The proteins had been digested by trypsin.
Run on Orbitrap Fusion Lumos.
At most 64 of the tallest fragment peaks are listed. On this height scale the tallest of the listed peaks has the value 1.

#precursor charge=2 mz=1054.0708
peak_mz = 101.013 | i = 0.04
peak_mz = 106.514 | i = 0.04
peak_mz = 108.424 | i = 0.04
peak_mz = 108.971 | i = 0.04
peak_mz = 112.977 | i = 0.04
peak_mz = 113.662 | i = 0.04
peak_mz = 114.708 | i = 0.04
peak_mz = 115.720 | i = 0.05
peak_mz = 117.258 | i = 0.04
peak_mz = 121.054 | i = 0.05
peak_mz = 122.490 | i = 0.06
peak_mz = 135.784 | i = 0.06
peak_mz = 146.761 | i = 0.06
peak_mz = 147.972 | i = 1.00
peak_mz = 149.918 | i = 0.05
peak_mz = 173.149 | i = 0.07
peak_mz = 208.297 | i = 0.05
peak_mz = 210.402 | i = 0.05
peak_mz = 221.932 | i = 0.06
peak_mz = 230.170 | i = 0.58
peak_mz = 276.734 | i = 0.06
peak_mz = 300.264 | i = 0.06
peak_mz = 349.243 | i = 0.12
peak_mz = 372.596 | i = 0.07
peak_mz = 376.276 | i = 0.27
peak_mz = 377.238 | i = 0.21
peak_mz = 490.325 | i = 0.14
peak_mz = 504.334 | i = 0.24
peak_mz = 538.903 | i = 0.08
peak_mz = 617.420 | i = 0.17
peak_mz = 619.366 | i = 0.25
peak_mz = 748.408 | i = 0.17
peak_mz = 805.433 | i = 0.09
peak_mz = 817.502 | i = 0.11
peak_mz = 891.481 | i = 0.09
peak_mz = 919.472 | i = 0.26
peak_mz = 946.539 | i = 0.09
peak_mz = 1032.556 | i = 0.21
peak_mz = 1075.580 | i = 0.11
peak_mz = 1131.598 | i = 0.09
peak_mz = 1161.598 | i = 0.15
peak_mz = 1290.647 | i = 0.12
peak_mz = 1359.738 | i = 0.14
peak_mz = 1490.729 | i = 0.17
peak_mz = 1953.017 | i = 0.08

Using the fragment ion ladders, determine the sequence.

Given a precursor m/z of 1054.0708 and a charge of 2+, the neutral mass equals 2106.127 Da.

y series | from C-terminus | start H2O + H+ (19.018):
y1 376.276: +357.258 = K(+229.16)
y2 504.334: +128.058 = Q
y3 617.420: +113.086 = L/I
y5 817.502: +200.082 = a gap consistent with A + E
y6 946.539: +129.037 = E
y7 1075.580: +129.041 = E
y ion 1359.738: +284.158 = a gap consistent with Q + R
Remaining mass between the last y ion and MH+: 747.40 = an unresolved gap

We read the b series from the N-terminus, starting from a proton (1.007):
b1 377.238: +376.231 = F with the terminal +229.16
b2 490.325: +113.087 = L/I
b3 619.366: +129.041 = E
b4 748.408: +129.042 = E
b5 805.433: +57.025 = G
b6 919.472: +114.039 = N
b7 1032.556: +113.084 = L/I
b8 1161.598: +129.042 = E
b9 1290.647: +129.049 = E
b11 1490.729: +200.082 = a gap consistent with A + E
Subtracting water and the last b ion from MH+: 598.39 = an unresolved gap

Result: (tmt)-FLEEGNLEE<200.082>LQK(tmt), incomplete where a mass is shown. Each L may be isoleucine.

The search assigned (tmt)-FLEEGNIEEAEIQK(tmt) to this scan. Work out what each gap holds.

AE weighs 200.080, for the gap of 200.082.
Total: 2106.125 Da calculated, 2106.127 Da from the precursor.

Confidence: 99%
Explained peaks: 230.170 whole tag, 349.243 a1, 376.276 y1, 377.238 b1, 490.325 b2, 504.334 y2, 617.420 y3, 619.366 b3, 748.408 b4, 805.433 b5, 817.502 y5, 891.481 a6, 919.472 b6, 946.539 y6, 1032.556 b7, 1075.580 y7, 1161.598 b8, 1290.647 b9, 1359.738 y10, 1490.729 b11